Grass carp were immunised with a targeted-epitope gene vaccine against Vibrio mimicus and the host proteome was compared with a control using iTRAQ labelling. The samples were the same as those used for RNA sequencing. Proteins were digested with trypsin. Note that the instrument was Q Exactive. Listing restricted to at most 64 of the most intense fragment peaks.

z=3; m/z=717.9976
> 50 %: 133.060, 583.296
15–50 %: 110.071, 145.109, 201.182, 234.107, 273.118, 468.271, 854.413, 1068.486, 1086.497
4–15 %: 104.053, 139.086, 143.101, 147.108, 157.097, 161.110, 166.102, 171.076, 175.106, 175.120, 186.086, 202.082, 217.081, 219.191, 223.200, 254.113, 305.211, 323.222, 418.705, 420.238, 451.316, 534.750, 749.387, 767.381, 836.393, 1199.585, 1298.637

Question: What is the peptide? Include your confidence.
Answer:
1) [+304.2054]-YDPSSMTIVSNASC[+57.0215]TTN [0.99]

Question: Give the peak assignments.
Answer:
m/z 104.053: immonium M
m/z 133.060: y1
m/z 186.086: int. NA
m/z 202.082: int. SN
m/z 217.081: y2-NH3
m/z 234.107: y2
m/z 273.118: int. SNA
m/z 305.211: whole tag
m/z 468.271: b1
m/z 583.296: b2
m/z 767.381: b4
m/z 836.393: b5-H2O
m/z 854.413: b5
m/z 1068.486: b7-H2O
m/z 1086.497: b7
m/z 1199.585: b8
m/z 1298.637: b9

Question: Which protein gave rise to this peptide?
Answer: glyceraldehyde-3-phosphate dehydrogenase (phosphorylating) (GAPDH, F8QMS9), residues 107 to 123 (other genes whose proteins hold it: 1).